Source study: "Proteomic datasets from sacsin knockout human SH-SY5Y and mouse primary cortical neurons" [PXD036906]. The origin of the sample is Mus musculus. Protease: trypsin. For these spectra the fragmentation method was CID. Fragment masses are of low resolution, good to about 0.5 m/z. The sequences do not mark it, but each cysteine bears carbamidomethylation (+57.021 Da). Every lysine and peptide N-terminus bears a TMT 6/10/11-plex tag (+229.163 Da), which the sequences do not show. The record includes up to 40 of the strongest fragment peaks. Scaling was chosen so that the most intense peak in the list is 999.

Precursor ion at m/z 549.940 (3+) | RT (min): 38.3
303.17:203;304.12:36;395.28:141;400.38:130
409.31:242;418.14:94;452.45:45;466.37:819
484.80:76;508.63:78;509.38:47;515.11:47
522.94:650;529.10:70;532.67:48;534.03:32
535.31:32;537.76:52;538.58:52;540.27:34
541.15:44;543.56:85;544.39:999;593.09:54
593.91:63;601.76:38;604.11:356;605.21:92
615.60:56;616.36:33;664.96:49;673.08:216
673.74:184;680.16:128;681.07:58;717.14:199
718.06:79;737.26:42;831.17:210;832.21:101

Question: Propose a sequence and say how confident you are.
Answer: EAYSHNLWDGAR - 99%

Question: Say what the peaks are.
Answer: [(303.17, "y3"), (418.14, "y4"), (604.11, "y5"), (717.14, "y6"), (831.17, "y7"), (484.80, "y8++"), (593.09, "b3"), (680.16, "b4"), (409.31, "b5++"), (466.37, "b6++"), (522.94, "b7++"), (615.60, "b8++"), (673.08, "b9++"), (737.26, "b11++"), (605.21, "y5 iso1"), (681.07, "b4 iso1"), (718.06, "y6 iso1"), (832.21, "y7 iso1")]

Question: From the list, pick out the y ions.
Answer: y3, y4, y5, y6, y7 and y8.

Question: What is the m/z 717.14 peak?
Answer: m/z 717.14 represents y6, namely the last 6 residues (LWDGAR), charge 1+.

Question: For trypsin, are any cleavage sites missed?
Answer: None.

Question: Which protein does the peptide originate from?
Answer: DGAT1/2-independent enzyme synthesizing storage lipids (Tmem68, Q9D850), residues 82 to 93.